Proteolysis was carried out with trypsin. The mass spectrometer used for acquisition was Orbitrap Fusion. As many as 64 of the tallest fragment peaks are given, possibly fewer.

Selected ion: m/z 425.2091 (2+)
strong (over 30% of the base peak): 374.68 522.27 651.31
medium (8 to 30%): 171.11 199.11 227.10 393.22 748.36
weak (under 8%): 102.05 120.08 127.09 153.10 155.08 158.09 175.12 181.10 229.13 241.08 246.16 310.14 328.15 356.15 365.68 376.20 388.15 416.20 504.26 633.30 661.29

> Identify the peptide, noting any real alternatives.
TPEEFAR
Confidence: firm

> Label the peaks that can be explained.
175.12 y1, 246.16 y2, 393.22 y3, 522.27 y4, 651.31 y5, 748.36 y6, 374.68 y6^2+, 199.11 b2, 328.15 b3, 158.09 y1-NH3, 229.13 y2-NH3, 376.20 y3-NH3, 504.26 y4-H2O, 633.30 y5-H2O, 365.68 y6-H2O^2+, 181.10 b2-H2O, 310.14 b3-H2O, 171.11 a2, 416.20 parent-H2O^2+, 227.10 int(PE), 356.15 int(PEE), 102.05 immonium E, 120.08 immonium F

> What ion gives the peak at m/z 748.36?
You are looking at y6 at m/z 748.36, which corresponds to the last 6 residues (PEEFAR), charge 1+.

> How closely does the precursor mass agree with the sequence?
The error is +1.0 ppm relative to the theoretical m/z of 425.2087.